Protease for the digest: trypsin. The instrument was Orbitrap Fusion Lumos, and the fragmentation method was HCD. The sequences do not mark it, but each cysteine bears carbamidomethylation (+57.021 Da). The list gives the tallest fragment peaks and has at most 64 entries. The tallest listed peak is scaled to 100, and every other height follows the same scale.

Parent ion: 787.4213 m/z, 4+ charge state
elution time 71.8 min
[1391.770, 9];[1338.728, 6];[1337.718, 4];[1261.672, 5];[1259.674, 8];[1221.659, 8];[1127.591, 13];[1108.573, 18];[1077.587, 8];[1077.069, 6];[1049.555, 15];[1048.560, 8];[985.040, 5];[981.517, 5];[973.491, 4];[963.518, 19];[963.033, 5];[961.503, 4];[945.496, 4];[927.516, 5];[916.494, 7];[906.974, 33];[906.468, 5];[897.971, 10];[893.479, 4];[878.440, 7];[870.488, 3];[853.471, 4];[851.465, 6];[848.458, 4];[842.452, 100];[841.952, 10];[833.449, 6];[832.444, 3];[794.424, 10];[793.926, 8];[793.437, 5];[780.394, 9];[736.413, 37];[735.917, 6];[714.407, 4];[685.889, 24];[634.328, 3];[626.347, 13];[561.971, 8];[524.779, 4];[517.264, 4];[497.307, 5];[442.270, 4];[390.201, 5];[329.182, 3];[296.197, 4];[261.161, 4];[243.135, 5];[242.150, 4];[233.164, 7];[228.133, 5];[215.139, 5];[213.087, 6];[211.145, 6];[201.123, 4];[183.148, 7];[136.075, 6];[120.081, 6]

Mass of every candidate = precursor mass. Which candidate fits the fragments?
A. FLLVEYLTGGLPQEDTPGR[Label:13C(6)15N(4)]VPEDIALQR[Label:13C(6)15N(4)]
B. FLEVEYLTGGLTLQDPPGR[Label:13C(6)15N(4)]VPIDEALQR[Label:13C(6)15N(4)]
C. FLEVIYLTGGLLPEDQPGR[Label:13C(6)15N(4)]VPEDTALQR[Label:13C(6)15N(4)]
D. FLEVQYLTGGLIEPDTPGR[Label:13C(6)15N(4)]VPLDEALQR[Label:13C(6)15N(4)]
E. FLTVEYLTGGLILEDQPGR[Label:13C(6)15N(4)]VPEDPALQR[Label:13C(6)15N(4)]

Pick D, FLEVQYLTGGLIEPDTPGR[Label:13C(6)15N(4)]VPLDEALQR[Label:13C(6)15N(4)]. Matched ions (b and y): 5 for A, 6 for B, 4 for C, 18 for D and 2 for E.

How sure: 99%
Marked peaks:
F immonium 120.08
Y immonium 136.08
internal PL-28 183.15
internal PL 211.15
internal PD 213.09
internal LT 215.14
internal VQ 228.13
a2 233.16
internal LQ 242.15
internal LE 243.14
b2 261.16
internal LTGG 329.18
b3 390.20
y4 497.31
y15^3 561.97
y5 626.35
y12^2 685.89
y13^2 736.41
b6 780.39
y14^2 793.93
y14^2 M+1 794.42
y15-18^2 833.45
y15^2 842.45
b7 893.48
y16-18^2 897.97
y16^2 906.97
y17^2 963.52
y19^2 1048.56
parent^3 1049.56
y20^2 1077.07
b10 1108.57
y21^2 1127.59
b11 1221.66